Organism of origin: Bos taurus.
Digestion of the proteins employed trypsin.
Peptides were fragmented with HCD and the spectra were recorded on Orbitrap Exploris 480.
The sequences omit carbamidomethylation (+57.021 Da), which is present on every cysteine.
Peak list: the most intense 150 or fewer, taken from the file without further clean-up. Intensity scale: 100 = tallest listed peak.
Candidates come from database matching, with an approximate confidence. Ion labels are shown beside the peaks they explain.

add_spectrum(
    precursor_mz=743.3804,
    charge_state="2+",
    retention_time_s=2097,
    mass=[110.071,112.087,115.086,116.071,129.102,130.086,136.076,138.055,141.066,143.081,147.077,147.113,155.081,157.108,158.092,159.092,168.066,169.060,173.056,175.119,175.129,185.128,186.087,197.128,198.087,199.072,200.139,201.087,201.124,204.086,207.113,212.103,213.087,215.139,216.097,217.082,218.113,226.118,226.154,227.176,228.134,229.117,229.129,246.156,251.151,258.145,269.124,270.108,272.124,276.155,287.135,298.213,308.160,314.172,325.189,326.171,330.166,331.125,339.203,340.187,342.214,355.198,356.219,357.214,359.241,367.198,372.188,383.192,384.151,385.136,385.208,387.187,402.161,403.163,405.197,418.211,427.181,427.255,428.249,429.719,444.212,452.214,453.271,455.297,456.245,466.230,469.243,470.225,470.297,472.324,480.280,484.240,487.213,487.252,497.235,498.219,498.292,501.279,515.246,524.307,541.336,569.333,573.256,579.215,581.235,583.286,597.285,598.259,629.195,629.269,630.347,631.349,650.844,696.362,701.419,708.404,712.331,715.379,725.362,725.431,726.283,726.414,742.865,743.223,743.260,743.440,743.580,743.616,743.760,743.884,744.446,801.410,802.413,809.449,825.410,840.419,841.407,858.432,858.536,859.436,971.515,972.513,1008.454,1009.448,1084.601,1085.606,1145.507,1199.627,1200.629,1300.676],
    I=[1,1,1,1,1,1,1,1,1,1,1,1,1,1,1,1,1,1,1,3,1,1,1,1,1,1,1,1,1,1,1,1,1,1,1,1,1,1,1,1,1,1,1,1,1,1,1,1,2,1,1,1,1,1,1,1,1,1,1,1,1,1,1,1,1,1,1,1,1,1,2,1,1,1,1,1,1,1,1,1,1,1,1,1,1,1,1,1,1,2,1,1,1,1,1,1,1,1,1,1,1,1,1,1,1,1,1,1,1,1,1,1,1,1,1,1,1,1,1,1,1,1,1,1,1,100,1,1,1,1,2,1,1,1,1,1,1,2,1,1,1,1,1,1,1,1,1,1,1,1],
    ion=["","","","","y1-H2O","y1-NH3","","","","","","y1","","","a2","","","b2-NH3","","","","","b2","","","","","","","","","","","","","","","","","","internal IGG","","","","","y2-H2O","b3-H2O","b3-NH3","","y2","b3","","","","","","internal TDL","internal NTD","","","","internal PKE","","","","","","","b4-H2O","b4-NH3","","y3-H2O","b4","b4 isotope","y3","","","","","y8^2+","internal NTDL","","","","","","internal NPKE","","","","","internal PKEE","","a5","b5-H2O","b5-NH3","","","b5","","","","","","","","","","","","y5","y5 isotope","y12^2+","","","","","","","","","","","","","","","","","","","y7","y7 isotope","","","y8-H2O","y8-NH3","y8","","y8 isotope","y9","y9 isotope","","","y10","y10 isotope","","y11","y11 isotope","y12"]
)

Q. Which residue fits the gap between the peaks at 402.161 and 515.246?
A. The distance between the peaks is 113.085, which fits the residue mass of leucine or isoleucine (L/I), 113.084.

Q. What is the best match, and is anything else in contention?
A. ANTDLIGGNPKEEK
Match probability: 99%

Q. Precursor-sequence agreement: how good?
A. The expected m/z is 743.3808, making the error -0.6 ppm.